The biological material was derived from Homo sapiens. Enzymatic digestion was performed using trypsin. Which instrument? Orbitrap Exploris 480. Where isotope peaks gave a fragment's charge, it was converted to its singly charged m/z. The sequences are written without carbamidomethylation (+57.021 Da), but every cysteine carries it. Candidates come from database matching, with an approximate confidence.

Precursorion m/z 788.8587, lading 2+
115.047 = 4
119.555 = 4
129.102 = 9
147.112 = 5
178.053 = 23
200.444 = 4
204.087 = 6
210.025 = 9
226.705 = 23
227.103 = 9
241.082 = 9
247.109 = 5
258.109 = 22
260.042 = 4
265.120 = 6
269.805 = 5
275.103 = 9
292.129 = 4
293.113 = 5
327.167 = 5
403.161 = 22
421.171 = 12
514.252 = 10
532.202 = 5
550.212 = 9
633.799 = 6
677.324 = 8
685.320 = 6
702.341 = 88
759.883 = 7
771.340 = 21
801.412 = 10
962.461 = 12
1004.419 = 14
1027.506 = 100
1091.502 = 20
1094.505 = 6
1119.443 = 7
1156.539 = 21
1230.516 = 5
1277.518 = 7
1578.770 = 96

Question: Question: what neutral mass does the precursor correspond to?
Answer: Neutral mass: 1575.703 Da; formula: (m/z − 1.00728) × 2.

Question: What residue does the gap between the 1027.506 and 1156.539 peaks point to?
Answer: The two peaks differ by 129.033; this matches glutamate (E), residue mass 129.043.

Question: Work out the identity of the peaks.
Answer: 147.11 [y1 +K], 702.34 [y6], 801.41 [y7 +V], 1027.51 [y9 +PE], 514.25 [y9++], 1156.54 [y10 +E], 293.11 [b2 +EY], 421.17 [b3 +Q], 550.21 [b4 +E], 129.10 [y1-H2O], 685.32 [y6-NH3], 633.80 [y11-H2O++], 275.10 [b2-H2O], 403.16 [b3-H2O], 532.20 [b4-H2O], 265.12 [a2], 227.10 [int(EP)], 258.11 [int(QE)], 292.13 [int(YQ)]

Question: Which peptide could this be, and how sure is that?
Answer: EYQEPEVPESNQK
How sure: confident

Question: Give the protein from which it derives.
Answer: Dual specificity protein kinase TTK (TTK, P33981), residues 373 to 385.

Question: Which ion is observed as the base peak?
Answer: The peak at m/z 1027.506 is the ion y9, which here means the last 9 residues (PEVPESNQK), charge 1+.